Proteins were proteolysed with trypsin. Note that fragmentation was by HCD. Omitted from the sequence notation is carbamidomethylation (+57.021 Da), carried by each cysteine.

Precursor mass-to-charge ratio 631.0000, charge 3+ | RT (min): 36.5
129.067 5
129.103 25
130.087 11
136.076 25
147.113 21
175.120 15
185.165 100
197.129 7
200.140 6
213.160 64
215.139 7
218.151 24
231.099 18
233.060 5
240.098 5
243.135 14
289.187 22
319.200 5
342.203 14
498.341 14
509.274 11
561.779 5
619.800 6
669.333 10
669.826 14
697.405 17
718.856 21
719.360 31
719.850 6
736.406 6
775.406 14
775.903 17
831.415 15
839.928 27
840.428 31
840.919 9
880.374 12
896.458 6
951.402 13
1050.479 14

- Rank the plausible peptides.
  VLQ[Deamidated]IVTNRDDVQGYAAK
Confidence in the match: 85%
Other possibilities: none

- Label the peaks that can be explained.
  185.165 a2; 213.160 b2; 719.360 y13++ isotope; 840.428 y15++ isotope; 839.928 y15++; 136.076 Imm-Y; 129.103 y1-H2O; 218.151 y2; 289.187 y3; 718.856 y13++; 147.113 y1; 775.903 y14++ isotope; 831.415 y15-NH3++; 342.203 b3; 243.135 internal LQ[Deamidated]; 775.406 y14++; 130.087 y1-NH3; 509.274 y5; 669.333 y12++; 215.139 internal LQ[Deamidated]-CO; 736.406 y7; 200.140 y2-H2O; 896.458 y16++; 561.779 y10++

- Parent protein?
  AP-2 complex subunit alpha-1 (AP2A1, O95782), residues 465 to 481.